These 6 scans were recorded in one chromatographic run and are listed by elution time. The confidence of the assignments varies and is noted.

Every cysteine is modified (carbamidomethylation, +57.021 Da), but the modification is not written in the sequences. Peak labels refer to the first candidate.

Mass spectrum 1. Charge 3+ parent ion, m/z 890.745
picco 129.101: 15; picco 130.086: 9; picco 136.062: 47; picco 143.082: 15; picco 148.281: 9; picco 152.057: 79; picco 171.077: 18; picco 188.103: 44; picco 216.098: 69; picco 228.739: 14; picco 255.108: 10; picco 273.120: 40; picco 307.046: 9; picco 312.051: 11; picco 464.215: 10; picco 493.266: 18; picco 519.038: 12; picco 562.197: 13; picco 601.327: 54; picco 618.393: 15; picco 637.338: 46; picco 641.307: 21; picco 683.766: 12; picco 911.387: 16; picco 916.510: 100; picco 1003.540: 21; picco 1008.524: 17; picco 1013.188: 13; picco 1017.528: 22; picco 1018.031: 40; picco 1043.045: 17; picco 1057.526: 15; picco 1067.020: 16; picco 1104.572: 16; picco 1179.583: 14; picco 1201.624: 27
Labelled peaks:
129.101: y1-H2O
130.086: y1-NH3
188.103: a2
216.098: b2
255.108: b3-H2O
273.120: b3
493.266: y10-H2O++
601.327: y12++
618.393: y6
916.510: y9
1003.540: y10
1017.528: y21-H3PO4++
1018.031: y21-H3PO4++ M+1
1057.526: y21-H2O++
1104.572: y11
1201.624: y12
First choice: NTGVS[+79.9663]PASRPS[+79.9663]PGTPTSPSNLTSGLK
Conf.: 60%
Alternatives: NTGVS[+79.9663]PAS[+79.9663]RPSPGTPTSPSNLTSGLK - 10%; NTGVS[+79.9663]PASRPSPGT[+79.9663]PTSPSNLTSGLK - 5%; NTGVSPAS[+79.9663]RPS[+79.9663]PGTPTSPSNLTSGLK - 5%
Same sequence; the site is what is uncertain.

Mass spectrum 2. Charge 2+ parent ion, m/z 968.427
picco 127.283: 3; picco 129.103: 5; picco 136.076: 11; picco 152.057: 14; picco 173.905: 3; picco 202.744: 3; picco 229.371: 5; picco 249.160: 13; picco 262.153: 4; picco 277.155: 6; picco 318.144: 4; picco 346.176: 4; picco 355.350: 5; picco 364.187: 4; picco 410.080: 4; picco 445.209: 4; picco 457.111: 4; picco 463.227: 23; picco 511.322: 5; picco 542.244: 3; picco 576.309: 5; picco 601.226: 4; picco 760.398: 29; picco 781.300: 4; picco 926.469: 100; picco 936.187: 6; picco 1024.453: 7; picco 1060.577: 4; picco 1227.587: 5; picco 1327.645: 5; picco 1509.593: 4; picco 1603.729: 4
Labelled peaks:
136.076: Imm-Y
249.160: a2
262.153: y2
277.155: b2
346.176: b3-H2O
364.187: b3
463.227: y5
576.309: y6
760.398: y8
926.469: y10-H3PO4
1024.453: y10
First choice: IYSFTDNAPS[+79.9663]PSIGGSSR
Conf.: 90%
Alternatives: nothing close
Explained intensity: 68%

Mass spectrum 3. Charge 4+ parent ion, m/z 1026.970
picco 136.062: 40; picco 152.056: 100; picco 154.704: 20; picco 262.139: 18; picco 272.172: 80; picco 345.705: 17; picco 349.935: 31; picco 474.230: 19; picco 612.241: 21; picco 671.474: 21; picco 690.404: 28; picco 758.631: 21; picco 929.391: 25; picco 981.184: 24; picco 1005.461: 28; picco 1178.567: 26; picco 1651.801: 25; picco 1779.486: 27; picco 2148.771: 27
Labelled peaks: no assignments
First choice: no confident match

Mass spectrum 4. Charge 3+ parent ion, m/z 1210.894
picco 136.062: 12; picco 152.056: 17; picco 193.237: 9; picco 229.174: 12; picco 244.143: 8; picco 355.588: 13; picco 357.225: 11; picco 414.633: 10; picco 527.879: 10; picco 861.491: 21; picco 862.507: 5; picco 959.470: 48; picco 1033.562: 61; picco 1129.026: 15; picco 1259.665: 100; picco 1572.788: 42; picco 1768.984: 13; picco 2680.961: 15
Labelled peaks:
244.143: b2
357.225: b3
861.491: b8-H3PO4
959.470: b8
1033.562: y9
1259.665: y11
1572.788: y14
First choice: SRIPS[+79.9663]PLQPEMQGTPDDEPSEPEPSPSTLIYR
Conf.: 60%
Alternatives: nothing close

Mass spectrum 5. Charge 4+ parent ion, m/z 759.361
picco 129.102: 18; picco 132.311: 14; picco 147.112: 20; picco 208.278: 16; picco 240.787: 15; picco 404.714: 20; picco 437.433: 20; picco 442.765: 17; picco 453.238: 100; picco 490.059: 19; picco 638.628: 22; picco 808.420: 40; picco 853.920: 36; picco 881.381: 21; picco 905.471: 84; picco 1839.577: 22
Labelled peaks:
129.102: y1-H2O
147.112: y1
404.714: y8++
453.238: y9++
808.420: y8
853.920: b15-H3PO4++
905.471: y9
First choice: [+42.0106]-S[+79.9663]TVHEILCKLSLEGDHSTPPSAYGSVK
Conf.: 40%
Alternatives: [+42.0106]-ST[+79.9663]VHEILCKLSLEGDHSTPPSAYGSVK - 10%
Same sequence; the site is what is uncertain.

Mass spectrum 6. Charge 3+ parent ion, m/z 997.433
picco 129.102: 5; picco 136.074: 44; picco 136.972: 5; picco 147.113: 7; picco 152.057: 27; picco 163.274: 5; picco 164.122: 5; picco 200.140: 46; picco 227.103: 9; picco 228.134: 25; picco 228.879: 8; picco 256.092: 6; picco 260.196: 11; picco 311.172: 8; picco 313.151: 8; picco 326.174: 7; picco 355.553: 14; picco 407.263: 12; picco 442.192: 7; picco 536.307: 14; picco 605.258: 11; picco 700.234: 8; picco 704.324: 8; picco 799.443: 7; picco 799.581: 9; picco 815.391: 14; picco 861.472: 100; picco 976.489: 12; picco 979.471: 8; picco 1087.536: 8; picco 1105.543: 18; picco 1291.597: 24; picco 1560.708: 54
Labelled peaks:
129.102: y1-H2O
136.074: Imm-Y
147.113: y1
200.140: a2
227.103: int PE
228.134: b2
260.196: y2
311.172: b3-H2O
313.151: int PSQ
407.263: y3
442.192: int PSQE
536.307: y4
605.258: int PSQEY
704.324: int PSQEYV
861.472: y7
976.489: y8
1087.536: y9-H2O
1105.543: y9
1291.597: y11
1560.708: y14-H3PO4
First choice: NLTANDPSQEYVAS[+79.9663]EGEEDPEVEFLK
Conf.: 75%
Alternatives: NLTANDPS[+79.9663]QEYVASEGEEDPEVEFLK - 5%
Same sequence; the site is what is uncertain.

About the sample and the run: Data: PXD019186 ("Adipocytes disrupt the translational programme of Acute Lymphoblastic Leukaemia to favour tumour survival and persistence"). Species of origin: Homo sapiens. Protease for the digest: trypsin. Analysis was carried out on Q Exactive.